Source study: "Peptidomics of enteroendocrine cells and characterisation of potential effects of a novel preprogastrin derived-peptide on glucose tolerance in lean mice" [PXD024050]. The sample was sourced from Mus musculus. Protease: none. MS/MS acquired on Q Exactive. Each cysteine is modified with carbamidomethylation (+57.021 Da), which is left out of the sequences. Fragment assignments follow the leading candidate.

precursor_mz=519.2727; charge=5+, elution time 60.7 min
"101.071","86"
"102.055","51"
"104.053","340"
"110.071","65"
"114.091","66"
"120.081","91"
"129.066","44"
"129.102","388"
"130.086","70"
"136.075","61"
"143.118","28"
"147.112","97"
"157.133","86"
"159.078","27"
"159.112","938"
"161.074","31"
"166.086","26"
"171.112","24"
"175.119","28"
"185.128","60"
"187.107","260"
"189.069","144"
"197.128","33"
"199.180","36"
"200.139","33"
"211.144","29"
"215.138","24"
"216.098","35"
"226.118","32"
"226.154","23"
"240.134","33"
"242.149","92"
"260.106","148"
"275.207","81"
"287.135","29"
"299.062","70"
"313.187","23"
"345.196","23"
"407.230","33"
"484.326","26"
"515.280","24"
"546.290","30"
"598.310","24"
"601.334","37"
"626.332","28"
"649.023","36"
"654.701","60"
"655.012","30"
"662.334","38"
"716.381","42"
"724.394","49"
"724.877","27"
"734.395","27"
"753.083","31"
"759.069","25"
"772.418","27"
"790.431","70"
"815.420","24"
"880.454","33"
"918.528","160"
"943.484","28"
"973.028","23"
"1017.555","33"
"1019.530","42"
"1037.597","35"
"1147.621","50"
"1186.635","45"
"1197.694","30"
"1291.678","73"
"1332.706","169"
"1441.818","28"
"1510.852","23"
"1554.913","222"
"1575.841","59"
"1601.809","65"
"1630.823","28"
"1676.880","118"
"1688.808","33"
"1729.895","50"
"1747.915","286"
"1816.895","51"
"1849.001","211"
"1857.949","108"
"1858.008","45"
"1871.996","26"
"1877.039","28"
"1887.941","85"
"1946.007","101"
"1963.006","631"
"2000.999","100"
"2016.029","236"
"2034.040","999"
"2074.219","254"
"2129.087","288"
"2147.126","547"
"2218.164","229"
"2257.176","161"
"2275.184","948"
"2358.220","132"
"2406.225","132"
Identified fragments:
y1	147.11
y2	275.21
y5	662.33
y6	790.43
y7	918.53
y11	1332.71
y13	1575.84
y14	1676.88
y15	1747.92
y17	1963.01
y17+++	655.01
y18	2034.04
y19	2147.13
y19+++	716.38
y20	2218.16
y21	2275.18
y21+++	759.07
y22	2406.23
b2	187.11
y1-H2O	129.10
y1-NH3	130.09
y4-H2O	515.28
y6-H2O	772.42
y15-H2O	1729.90
y16-H2O	1857.95
y18-H2O	2016.03
y21-H2O	2257.18
a2	159.11
internal GA	129.07
internal AL-CO	157.13
internal AS	159.08
internal MG-CO	161.07
internal AL	185.13
internal MG	189.07
internal SQ	216.10
internal GAL	242.15
internal MGA	260.11
internal ASQ	287.14
internal GALA	313.19
immonium Q	101.07
immonium E	102.06
immonium M	104.05
ID: SVMGALASQATKDGKNDKKEEEKK
Reliability: almost certain, 99%
Modifications: none
Elemental formula: C107H186N32O40S
Error: +1.8 ppm
Explained intensity: 71%
Bond coverage: 15 of 23
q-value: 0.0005
Protein's organism: Mus musculus
Measured neutral mass: 2591.327 Da
Residues the ladder does not order: S1-V2, S8-Q9, K12-D13, G14-D17